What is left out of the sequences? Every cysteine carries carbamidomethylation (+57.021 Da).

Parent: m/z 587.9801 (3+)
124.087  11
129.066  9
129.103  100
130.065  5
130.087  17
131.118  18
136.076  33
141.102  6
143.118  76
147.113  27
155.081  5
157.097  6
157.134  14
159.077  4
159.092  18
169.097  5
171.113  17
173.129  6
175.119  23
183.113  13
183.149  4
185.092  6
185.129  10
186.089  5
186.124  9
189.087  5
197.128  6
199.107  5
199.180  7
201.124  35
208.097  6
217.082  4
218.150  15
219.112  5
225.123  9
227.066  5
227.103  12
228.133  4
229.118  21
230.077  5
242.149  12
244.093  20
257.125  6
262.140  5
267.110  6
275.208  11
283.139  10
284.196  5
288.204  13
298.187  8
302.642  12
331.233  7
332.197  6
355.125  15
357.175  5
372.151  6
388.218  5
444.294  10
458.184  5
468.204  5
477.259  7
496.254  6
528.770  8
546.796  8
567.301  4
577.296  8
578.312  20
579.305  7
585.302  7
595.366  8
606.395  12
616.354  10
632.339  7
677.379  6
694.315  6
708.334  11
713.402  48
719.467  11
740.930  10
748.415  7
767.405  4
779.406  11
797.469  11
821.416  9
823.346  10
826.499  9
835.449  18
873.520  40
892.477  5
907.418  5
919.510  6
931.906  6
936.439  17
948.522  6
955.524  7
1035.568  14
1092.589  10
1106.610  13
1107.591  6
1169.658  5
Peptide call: IDIDNVHELPPGMLAK - very strong
Calculated monoisotopic mass: 1760.9131 Da
Error: +3.0 ppm
Bonds covered: 9 of 15
Order not shown by the fragments: I1-D2, I3-V6, P11-M13
Peak labels:
m/z 129.103: y1-H2O+
m/z 130.087: y1-NH3+
m/z 147.113: y1+
m/z 201.124: a2+
m/z 218.150: y2+
m/z 229.118: b2+
m/z 331.233: y3+
m/z 546.796: y10++
m/z 616.354: y6+
m/z 713.402: y7+
m/z 767.405: y14++
m/z 826.499: y8+
m/z 936.439: b8+
m/z 955.524: y9+
m/z 1092.589: y10+

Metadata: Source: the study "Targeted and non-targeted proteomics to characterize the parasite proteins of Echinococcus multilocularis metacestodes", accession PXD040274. Organism(s): Echinococcus multilocularis. Conditions of this sample: material: metacestode vesicle tissue; method: nanoLC C18, Q Exactive, data-dependent label-free. The peptides come from proteins digested with trypsin. How were the ions fragmented? By HCD.